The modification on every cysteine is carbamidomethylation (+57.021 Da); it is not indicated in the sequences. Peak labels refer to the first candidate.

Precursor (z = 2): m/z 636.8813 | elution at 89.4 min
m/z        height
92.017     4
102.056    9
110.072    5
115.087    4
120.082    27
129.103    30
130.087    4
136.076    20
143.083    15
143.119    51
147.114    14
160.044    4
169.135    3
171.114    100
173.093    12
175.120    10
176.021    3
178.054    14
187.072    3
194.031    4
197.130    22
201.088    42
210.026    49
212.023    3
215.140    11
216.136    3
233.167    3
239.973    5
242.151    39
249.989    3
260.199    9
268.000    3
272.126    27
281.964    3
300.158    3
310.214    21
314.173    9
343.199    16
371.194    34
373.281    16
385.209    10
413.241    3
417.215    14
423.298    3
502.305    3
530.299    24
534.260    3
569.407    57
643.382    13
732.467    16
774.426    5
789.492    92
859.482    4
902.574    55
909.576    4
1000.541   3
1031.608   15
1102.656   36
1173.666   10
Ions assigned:
y(1) +K: 147.114
y(2) +I: 260.199
y(3) +I: 373.281
y(5) +PV: 569.407
y(6) +Y: 732.467
y(7) +G: 789.492
y(8) +I: 902.574
y(9) +E: 1031.608
y(10) +A: 1102.656
b(2) +VA: 171.114
b(3) +A: 242.151
b(4) +E: 371.194
y(1)-H2O: 129.103
y(1)-NH3: 130.087
a(2): 143.119
a(4): 343.199
internal AA-CO: 115.087
internal AA: 143.083
internal PV-CO: 169.135
internal AE-CO: 173.093
internal PV: 197.130
internal AE: 201.088
internal AAE: 272.126
internal EIG: 300.158
internal PVI: 310.214
internal AEI: 314.173
internal AAEI: 385.209
internal GYPV: 417.215
internal PVII: 423.298
immonium E: 102.056
immonium Y: 136.076
Possible identities: {"VAAEIGYPVIIK": 0.99}
PTMs: none; Elemental formula: C61H101N13O16; Calculated monoisotopic mass: 1271.7489 Da; Precursor mass error: -0.7 ppm; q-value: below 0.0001; Observed mass: 1271.748 Da; Order taken from the database: V1-A2, P8-V9

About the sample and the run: The protein sample was treated with trypsin for digestion. Source instrument: Q Exactive.